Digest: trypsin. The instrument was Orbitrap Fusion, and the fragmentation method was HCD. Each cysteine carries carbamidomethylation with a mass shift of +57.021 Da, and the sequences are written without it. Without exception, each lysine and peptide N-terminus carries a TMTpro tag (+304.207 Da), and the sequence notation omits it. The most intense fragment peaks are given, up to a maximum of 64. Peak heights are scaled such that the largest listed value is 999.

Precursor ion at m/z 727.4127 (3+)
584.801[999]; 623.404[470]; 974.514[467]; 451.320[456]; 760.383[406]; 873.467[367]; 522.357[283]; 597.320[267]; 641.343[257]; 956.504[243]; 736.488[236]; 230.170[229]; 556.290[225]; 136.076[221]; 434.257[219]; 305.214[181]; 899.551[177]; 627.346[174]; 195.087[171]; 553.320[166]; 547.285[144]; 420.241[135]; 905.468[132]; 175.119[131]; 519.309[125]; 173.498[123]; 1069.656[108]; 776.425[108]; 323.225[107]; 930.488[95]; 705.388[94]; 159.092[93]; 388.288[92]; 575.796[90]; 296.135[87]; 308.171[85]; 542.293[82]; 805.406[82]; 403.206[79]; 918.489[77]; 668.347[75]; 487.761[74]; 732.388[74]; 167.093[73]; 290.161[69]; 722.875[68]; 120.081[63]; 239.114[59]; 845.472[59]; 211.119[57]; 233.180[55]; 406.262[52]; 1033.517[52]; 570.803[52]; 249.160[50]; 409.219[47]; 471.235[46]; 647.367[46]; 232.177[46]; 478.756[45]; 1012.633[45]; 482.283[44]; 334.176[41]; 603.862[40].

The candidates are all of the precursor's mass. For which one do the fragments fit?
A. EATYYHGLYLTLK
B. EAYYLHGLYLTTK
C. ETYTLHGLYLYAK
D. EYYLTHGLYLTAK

Candidate D. b and y ions with a match: 2 for A, 3 for B, 3 for C and 17 for D.

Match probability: 0.99
Annotation: 584.80 b7++; 623.40 y3; 974.51 b5; 451.32 y1; 760.38 b3; 873.47 b4; 522.36 y2; 597.32 b2; 641.34 b8++; 956.50 b5-H2O; 736.49 y4; 556.29 b6++; 136.08 Y immonium; 434.26 b1; 305.21 tag ion; 899.55 y5; 195.09 internal-HG; 547.29 b6-H2O++; 1069.66 y7; 575.80 b7-H2O++; 296.14 internal-THG; 308.17 internal-HGL; 732.39 a3; 167.09 internal-HG-CO; 722.88 b9++; 239.11 internal-TH; 845.47 a4; 211.12 internal-TH-CO; 406.26 a1; 409.22 internal-LTHG; 471.24 internal-HGLY; 1012.63 y6; 334.18 internal-GLY; 603.86 y8++